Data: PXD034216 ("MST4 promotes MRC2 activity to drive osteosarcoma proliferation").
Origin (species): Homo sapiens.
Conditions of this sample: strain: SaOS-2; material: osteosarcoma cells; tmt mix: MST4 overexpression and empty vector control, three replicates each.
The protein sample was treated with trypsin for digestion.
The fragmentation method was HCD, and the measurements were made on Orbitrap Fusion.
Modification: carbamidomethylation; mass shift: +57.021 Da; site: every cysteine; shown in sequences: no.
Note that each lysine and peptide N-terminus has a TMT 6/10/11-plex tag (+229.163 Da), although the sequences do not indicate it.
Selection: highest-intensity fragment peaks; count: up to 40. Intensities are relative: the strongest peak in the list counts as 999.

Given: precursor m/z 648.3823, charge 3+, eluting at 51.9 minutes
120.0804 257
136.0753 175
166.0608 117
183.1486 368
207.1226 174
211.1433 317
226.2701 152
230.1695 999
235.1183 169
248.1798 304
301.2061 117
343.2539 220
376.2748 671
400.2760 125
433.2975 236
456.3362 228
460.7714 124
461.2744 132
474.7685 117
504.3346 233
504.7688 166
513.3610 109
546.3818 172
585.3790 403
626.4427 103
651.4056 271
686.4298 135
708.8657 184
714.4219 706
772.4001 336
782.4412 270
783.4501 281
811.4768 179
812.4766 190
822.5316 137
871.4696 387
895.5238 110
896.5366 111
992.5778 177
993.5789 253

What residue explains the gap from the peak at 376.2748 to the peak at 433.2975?
Measured gap 57.0227 versus residue mass 57.0215: a match to glycine (G).

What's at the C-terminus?
Residue: lysine (K).

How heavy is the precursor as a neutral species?
The expression (m/z − 1.00728) × 3 evaluates to 1942.125 Da.

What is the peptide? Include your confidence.
EIGENVHIYLIGK - 0.98

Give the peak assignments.
230.1695 cleaved tag, 376.2748 y1, 871.4696 b6, 772.4001 b5, 433.2975 y2, 136.0753 immonium Y, 546.3818 y3, 504.7688 b7(2+), 822.5316 y5

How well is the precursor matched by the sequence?
The error is -2.2 ppm, given a calculated m/z of 648.3837.